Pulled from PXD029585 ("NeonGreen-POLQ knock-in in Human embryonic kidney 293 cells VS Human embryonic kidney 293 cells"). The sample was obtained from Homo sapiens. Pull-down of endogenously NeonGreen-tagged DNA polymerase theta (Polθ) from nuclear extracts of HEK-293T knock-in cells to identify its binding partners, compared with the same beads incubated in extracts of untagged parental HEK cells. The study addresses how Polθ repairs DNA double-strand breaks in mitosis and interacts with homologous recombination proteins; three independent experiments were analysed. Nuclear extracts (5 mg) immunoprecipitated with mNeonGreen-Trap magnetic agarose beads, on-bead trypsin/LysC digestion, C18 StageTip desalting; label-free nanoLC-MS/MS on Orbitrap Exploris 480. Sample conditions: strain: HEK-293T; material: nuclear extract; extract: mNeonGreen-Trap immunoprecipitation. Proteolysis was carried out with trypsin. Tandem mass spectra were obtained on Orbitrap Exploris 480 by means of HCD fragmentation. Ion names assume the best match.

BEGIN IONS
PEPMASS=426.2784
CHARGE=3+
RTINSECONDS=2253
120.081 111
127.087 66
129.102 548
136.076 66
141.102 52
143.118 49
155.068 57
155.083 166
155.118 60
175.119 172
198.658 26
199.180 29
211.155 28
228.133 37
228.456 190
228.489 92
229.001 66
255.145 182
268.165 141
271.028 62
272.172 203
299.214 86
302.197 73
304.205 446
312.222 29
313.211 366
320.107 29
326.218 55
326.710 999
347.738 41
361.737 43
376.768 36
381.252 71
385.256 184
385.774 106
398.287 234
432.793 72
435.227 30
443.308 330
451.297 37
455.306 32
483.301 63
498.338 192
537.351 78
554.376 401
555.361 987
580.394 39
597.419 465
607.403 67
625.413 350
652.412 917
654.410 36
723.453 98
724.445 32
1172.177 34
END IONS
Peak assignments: b2-NH3 2+ = 120.081; int(PG-CO) = 127.087; int(PG) = 155.083; y1 = 175.119; y2-NH3 = 255.145; int(PGI) = 268.165; y2 = 272.172; b6-H2O 2+ = 304.205; b6 2+ = 313.211; y6 2+ = 326.710; b7 2+ = 361.737; int(PGII) = 381.252; y3 = 385.256; y4 = 498.338; b5-NH3 = 537.351; b5 = 554.376; y5 = 555.361; a6 = 597.419; b6-H2O = 607.403; b6 = 625.413; y6 = 652.412; y7 = 723.453
First choice: RVGLKAPGIIPR (confidence 0.99)
Chemical formula: C58H105N19O13
Monoisotopic mass: 1275.8139 Da
Mass error: -0.4 ppm
Bonds covered: 7 of 11
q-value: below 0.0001
Source protein: ATP synthase F(1) complex subunit alpha, mitochondrial (ATP5F1A, P25705)
Location: 171-182
Organism: Homo sapiens
Measured neutral mass: 1275.813 Da